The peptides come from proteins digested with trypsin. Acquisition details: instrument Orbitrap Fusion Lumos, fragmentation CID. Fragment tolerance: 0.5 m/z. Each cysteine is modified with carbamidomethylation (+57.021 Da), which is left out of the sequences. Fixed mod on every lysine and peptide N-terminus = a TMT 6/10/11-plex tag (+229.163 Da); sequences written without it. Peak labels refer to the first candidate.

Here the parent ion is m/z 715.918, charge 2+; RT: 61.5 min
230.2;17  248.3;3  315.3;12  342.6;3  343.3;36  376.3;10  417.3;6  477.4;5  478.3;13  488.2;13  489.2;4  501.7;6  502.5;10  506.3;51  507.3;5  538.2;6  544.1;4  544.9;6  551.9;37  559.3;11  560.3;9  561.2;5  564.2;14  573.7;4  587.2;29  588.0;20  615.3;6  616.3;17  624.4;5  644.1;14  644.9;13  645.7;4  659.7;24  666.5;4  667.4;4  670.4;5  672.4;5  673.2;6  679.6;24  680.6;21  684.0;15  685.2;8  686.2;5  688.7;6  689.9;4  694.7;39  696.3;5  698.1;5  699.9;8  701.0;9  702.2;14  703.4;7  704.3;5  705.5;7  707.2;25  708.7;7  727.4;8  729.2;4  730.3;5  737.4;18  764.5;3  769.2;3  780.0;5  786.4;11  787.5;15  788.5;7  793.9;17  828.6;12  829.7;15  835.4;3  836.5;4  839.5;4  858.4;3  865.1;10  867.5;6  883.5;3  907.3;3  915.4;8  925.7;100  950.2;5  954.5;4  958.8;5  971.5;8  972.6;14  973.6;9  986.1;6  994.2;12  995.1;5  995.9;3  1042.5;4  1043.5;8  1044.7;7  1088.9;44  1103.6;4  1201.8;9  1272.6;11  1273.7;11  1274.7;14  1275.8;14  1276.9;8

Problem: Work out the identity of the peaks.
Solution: {"a1": 315.3, "b1": 343.3, "y1": 376.3, "y2": 477.4, "a2": 478.3, "b2-H2O": 488.2, "b2-H2O M+1": 489.2, "b2": 506.3, "b2 M+1": 507.3, "y3": 564.2, "parent-H2O^2+": 707.2, "y4": 727.4, "y5": 828.6, "b5": 867.5, "y6": 925.7, "b6": 954.5, "y7": 1088.9}

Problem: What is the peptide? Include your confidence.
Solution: LYPTYSTK, probability 0.99

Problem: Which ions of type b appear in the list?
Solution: b1, b2, b5 and b6.